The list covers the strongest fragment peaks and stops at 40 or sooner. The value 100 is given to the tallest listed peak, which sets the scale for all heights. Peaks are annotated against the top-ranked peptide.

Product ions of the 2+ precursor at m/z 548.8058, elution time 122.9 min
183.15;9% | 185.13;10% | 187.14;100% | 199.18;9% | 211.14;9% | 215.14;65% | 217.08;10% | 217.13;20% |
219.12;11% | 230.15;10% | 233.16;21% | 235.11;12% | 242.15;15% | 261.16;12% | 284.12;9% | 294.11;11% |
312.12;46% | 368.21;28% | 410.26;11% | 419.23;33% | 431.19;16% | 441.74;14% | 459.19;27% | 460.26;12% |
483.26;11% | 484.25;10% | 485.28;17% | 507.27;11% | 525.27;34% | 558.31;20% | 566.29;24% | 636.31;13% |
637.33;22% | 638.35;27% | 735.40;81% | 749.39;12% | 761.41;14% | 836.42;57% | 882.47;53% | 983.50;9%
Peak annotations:
y_5 525.27
y_6 638.35
y_7 735.40
y_7 2+ 368.21
y_8 882.47
y_8 2+ 441.74
b_2 215.14
y_2-H2O 230.15
a_2 187.14
internal PL-CO 183.15
internal PL 211.14
internal LF-CO 233.16
internal LF 261.16
Rank 1: TLFPLGGYTK (prob. 90%)
Calculated mass: 1095.5964 Da; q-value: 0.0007; Source protein: tRNA-specific 2-thiouridylase MnmA (mnmA, Q8KBD3); Precursor neutral mass: 1095.597 Da; Order not shown by the fragments: T1-L2, G6-K10

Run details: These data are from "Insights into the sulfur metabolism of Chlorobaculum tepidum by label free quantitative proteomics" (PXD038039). In terms of species, the sample is from Chlorobaculum tepidum TLS. Conditions of this sample: material: whole cell lysate; time: 20 hours post incubation. Digestion was done with trypsin. Fragmentation was carried out by HCD.